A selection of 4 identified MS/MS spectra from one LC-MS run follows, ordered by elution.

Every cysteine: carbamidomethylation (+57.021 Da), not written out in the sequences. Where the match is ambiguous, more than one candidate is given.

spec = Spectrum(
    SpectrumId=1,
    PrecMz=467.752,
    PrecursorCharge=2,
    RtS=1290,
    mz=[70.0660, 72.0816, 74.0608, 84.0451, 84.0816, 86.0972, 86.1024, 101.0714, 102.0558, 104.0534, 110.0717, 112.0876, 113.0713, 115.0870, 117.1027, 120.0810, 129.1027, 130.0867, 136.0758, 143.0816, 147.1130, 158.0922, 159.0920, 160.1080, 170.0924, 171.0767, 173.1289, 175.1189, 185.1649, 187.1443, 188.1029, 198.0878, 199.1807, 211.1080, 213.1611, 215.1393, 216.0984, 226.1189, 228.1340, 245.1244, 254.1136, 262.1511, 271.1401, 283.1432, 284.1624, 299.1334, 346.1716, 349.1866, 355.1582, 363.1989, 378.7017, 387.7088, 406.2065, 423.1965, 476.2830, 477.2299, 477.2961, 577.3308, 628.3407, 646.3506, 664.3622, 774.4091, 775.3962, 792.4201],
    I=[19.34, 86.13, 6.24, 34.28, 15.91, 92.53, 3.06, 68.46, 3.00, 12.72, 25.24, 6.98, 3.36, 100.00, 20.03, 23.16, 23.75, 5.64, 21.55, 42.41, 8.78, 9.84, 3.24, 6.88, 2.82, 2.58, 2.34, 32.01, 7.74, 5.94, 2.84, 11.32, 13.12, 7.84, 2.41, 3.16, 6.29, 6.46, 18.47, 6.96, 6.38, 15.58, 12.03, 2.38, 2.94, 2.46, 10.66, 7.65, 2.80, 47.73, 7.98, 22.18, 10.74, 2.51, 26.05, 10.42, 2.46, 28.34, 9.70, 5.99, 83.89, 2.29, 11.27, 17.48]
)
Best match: [Carbamyl]-VQSTITSR
Probability: 99%
Chemical formula: C37H67N13O15 | Share of listed intensity explained: 71% | Bonds covered: 7 of 7 | Residues the ladder does not order: none
Labelled peaks:
- imm V, 72.0816
- imm T, 74.0608
- imm Q-17, 84.0451
- imm L/I, 86.0972
- imm Q, 101.0714
- imm R-17, 112.0876
- a1, 115.0870
- b1, 143.0816
- y1-17, 158.0922
- y1, 175.1189
- internal-TI-28, 187.1443
- internal-QS-28, 188.1029
- internal-QS-18, 198.0878
- internal-TI, 215.1393
- internal-QS, 216.0984
- y2-17, 245.1244
- b2-17, 254.1136
- y2, 262.1511
- b2, 271.1401
- y3-17, 346.1716
- y3, 363.1989
- y7-18(2+), 387.7088
- y4, 476.2830
- y5, 577.3308
- y6-18, 646.3506
- y6, 664.3622
- y7-18, 774.4091
- y7-17, 775.3962
- y7, 792.4201

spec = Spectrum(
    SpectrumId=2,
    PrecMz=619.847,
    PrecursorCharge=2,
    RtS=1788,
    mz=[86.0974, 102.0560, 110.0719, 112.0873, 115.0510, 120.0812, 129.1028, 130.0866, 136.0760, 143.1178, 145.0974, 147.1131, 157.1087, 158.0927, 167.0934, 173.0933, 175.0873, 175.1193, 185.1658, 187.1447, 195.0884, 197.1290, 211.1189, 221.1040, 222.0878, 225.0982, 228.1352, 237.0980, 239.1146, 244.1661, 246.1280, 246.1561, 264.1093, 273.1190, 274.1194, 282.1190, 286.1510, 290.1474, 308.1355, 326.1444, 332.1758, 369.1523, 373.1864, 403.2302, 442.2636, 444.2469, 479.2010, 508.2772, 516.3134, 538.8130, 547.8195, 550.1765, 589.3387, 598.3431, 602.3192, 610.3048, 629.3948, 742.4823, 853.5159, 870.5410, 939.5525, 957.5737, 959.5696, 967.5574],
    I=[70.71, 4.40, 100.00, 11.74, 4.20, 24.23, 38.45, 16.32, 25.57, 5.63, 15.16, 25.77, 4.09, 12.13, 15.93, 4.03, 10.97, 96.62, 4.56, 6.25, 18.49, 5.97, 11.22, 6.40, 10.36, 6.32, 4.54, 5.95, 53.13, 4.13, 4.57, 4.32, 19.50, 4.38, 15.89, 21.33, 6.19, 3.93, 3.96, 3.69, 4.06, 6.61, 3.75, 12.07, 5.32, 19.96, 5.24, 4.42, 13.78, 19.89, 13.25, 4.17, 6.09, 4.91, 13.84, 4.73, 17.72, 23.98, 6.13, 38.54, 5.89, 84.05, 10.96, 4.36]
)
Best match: [Carbamyl]-THSQLLIIDR
Probability: 99%
Chemical formula: C53H91N17O17 | Share of listed intensity explained: 57% | Bonds covered: 9 of 9 | Residues the ladder does not order: none
Labelled peaks:
- imm L/I, 86.0974
- imm H, 110.0719
- imm R-17, 112.0873
- y1-18, 157.1087
- y1-17, 158.0927
- y1, 175.1193
- internal-HS, 225.0982
- b2-18, 264.1093
- y2-17, 273.1190
- b2, 282.1190
- y2, 290.1474
- b3, 369.1523
- y3, 403.2302
- internal-SQLL, 442.2636
- b4-18, 479.2010
- y4, 516.3134
- y9-18(2+), 538.8130
- y9(2+), 547.8195
- y5, 629.3948
- y6, 742.4823
- y7-17, 853.5159
- y7, 870.5410
- y8, 957.5737

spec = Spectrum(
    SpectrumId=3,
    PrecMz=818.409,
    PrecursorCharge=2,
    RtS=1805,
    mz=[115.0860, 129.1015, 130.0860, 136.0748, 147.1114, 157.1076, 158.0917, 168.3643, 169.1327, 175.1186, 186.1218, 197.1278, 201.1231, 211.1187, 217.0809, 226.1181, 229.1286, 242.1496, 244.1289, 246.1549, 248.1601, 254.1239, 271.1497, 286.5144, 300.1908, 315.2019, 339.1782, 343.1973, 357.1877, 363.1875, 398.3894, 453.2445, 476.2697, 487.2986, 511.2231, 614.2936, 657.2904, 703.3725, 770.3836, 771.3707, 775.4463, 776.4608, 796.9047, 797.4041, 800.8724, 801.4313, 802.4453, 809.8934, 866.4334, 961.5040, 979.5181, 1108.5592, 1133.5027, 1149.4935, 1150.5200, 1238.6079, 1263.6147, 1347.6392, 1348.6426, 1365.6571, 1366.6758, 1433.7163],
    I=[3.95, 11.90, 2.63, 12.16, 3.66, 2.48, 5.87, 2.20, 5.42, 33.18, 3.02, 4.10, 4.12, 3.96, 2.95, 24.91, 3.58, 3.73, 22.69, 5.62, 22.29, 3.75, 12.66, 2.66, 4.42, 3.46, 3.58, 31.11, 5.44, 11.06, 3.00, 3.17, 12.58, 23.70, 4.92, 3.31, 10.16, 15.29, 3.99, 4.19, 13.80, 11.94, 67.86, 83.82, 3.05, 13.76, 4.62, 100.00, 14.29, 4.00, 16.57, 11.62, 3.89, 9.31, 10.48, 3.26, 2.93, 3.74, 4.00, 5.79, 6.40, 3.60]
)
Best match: [Carbamyl]-ARQEELYSELQAR
Probability: 99%
Chemical formula: C68H110N22O25 | Share of listed intensity explained: 42% | Bonds covered: 8 of 12 | Residues the ladder does not order: A1-R2, Q3-E4, S8-E9, L10-Q11
Labelled peaks:
- imm Y, 136.0748
- y1-18, 157.1076
- y1-17, 158.0917
- y1, 175.1186
- internal-SE, 217.0809
- y2-17, 229.1286
- internal-LQ, 242.1496
- y2, 246.1549
- b2-17, 254.1239
- b2, 271.1497
- y3-17, 357.1877
- y4, 487.2986
- b4-17, 511.2231
- b5, 657.2904
- y6, 703.3725
- b6, 770.3836
- precursor-17(2+), 809.8934
- y7, 866.4334
- y8-18, 961.5040
- y8, 979.5181
- y9, 1108.5592
- y11-18, 1347.6392
- y11-17, 1348.6426
- y11, 1365.6571

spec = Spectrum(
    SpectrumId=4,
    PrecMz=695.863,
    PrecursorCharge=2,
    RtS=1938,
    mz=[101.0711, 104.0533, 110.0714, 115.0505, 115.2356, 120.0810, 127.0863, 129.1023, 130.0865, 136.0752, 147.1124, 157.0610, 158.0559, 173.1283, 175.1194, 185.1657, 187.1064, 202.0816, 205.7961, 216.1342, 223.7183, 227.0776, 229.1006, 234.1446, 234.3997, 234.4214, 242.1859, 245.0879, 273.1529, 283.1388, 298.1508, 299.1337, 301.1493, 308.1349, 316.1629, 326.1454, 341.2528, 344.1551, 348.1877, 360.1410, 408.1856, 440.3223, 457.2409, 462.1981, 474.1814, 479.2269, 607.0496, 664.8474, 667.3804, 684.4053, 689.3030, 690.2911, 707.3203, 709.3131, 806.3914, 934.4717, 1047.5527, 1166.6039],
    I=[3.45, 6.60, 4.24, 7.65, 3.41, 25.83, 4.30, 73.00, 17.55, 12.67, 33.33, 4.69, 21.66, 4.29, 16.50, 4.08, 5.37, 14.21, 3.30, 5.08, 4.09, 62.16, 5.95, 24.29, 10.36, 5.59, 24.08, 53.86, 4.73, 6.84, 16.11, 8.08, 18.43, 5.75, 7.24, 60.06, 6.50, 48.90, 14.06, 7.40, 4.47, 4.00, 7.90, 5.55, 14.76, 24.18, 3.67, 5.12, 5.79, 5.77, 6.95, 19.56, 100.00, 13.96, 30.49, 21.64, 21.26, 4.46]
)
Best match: [Carbamyl]-NSVIKVPMMNSK
Probability: 99%
Chemical formula: C58H103N17O18S2 | Share of listed intensity explained: 74% | Bonds covered: 10 of 11 | Residues the ladder does not order: P7-M8
Labelled peaks:
- imm M, 104.0533
- y1-18, 129.1023
- y1-17, 130.0865
- y1, 147.1124
- b1, 158.0559
- internal-SV, 187.1064
- internal-NS, 202.0816
- y2-18, 216.1342
- b2-18, 227.0776
- internal-PM, 229.1006
- y2, 234.1446
- internal-IK, 242.1859
- b2, 245.0879
- a3, 316.1629
- b3-18, 326.1454
- internal-VIK, 341.2528
- b3, 344.1551
- y3, 348.1877
- internal-PMM, 360.1410
- internal-VIKV, 440.3223
- b4, 457.2409
- y4-17, 462.1981
- internal-PMMN, 474.1814
- y4, 479.2269
- b6-17, 667.3804
- b6, 684.4053
- y6-18, 689.3030
- y6-17, 690.2911
- y6, 707.3203
- y7, 806.3914

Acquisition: Sample origin: Homo sapiens. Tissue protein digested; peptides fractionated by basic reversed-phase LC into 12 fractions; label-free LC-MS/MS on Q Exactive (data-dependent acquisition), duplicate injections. The sample: material: lung tissue; clinical group: adjacent non-tumor lung; method: label-free LC-MS/MS, Q Exactive, basic reversed-phase fractionation; fraction: bRPLC fraction 04. Enzymatic digestion was performed using trypsin. Fragmentation method: HCD.